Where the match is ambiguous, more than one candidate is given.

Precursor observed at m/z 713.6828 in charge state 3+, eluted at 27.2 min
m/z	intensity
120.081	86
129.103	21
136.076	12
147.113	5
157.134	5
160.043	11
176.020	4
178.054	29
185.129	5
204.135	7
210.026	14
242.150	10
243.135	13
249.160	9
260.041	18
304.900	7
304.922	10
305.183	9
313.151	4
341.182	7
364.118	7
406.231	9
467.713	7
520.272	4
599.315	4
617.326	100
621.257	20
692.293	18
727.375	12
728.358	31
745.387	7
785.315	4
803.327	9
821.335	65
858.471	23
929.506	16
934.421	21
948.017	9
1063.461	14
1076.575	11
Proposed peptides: {"[Carbamidomethyl]-VTTM[Oxidation]DAELEFAIQPNTTGK": "75%", "another sequence or form": "25%"}
Assigned peaks: 120.081 [imm F]; 129.103 [a1+]; 147.113 [y1+]; 157.134 [internal-AI-CO]; 185.129 [internal-AI]; 204.135 [y2+]; 242.150 [internal-IQ]; 243.135 [internal-EL]; 305.183 [y3+]; 313.151 [internal-PNT]; 341.182 [b3-H2O+]; 364.118 [internal-TM[Oxidation]D]; 406.231 [y4+]; 520.272 [y5+]; 599.315 [y6-H2O+]; 617.326 [y6+]; 621.257 [b5+]; 692.293 [b6+]; 727.375 [y7-H2O+]; 728.358 [y7-NH3+]; 745.387 [y7+]; 803.327 [b7-H2O+]; 821.335 [b7+]; 858.471 [y8+]; 929.506 [y9+]; 934.421 [b8+]; 1063.461 [b9+]; 1076.575 [y10+]

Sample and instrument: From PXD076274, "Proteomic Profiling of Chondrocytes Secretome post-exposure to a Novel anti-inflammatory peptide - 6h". Organism: Homo sapiens. Sample conditions: strain: SW1353. Proteins were subjected to digestion with trypsin. The instrument in this experiment was Q Exactive HF.